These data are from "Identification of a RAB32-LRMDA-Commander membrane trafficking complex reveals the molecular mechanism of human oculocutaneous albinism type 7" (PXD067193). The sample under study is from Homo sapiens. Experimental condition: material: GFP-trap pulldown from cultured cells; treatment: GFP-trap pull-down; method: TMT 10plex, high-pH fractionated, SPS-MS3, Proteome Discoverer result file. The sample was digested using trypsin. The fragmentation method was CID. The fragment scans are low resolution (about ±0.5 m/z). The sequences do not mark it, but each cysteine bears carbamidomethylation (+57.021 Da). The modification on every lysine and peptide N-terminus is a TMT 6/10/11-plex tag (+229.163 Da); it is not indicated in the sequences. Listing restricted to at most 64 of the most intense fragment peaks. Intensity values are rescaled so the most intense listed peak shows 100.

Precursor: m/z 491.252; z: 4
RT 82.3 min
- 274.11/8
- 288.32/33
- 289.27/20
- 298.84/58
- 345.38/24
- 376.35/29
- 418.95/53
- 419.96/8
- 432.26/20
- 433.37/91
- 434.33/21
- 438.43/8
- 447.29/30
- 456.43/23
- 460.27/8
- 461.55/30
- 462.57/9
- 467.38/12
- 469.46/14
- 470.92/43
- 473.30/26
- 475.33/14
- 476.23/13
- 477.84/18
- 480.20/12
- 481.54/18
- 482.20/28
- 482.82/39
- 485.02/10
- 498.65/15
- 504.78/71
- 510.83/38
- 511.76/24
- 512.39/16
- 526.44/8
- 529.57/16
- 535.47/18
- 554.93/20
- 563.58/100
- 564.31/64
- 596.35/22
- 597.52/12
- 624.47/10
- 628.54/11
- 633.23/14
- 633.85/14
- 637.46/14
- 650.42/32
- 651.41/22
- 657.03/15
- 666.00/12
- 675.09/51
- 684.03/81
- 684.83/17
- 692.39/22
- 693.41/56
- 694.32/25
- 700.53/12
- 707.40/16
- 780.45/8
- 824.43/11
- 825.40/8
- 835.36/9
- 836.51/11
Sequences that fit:
1. FSVSGEGEGDATYGK | 99%
Molecular formula: C80[13C]8H134N18[15N]2O30; Monoisotopic mass: 1960.9784 Da; Explained intensity: 34%; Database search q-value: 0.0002; From protein: Green fluorescent protein (GFP, P42212); Protein's organism: Aequorea victoria; Residues the ladder does not order: F1-V3, G9-T12
Assignments:
y3 2+ 298.84
y1 376.35
y2 433.37
y2 isotope 434.33
b7-H2O 2+ 438.43
b7 2+ 447.29
y7 2+ 470.92
y8 2+ or a3 535.47
y3 596.35
y10 2+ 628.54
b4 650.42
y11 2+ 657.03
b12-H2O 2+ 675.09
b12 2+ 684.03
y12 2+ 700.53
b5 707.40
b6 836.51